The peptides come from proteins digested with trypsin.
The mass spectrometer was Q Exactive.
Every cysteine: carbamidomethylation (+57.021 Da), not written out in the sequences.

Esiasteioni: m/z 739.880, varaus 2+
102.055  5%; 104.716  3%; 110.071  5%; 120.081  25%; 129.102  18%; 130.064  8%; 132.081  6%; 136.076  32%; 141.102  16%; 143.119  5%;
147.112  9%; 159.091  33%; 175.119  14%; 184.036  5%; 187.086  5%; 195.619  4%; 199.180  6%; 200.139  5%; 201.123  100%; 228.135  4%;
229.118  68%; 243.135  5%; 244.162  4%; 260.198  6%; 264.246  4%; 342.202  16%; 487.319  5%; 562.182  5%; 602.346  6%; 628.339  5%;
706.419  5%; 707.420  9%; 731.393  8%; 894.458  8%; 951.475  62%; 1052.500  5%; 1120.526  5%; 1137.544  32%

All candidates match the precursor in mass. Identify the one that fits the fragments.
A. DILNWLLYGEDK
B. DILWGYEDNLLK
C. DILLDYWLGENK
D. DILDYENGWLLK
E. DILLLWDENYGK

Best fit: B

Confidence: firm, 99%
Fragment matches: 102.055: immonium E | 129.102: y_1-H2O | 136.076: immonium Y | 147.112: y_1 | 159.091: immonium W | 200.139: NL-CO internal | 201.123: a_2 | 228.135: NL internal | 229.118: b_2 | 260.198: y_2 | 342.202: b_3 | 487.319: y_4 | 602.346: y_5 | 731.393: y_6 | 894.458: y_7 | 951.475: y_8 | 1120.526: y_9-NH3 | 1137.544: y_9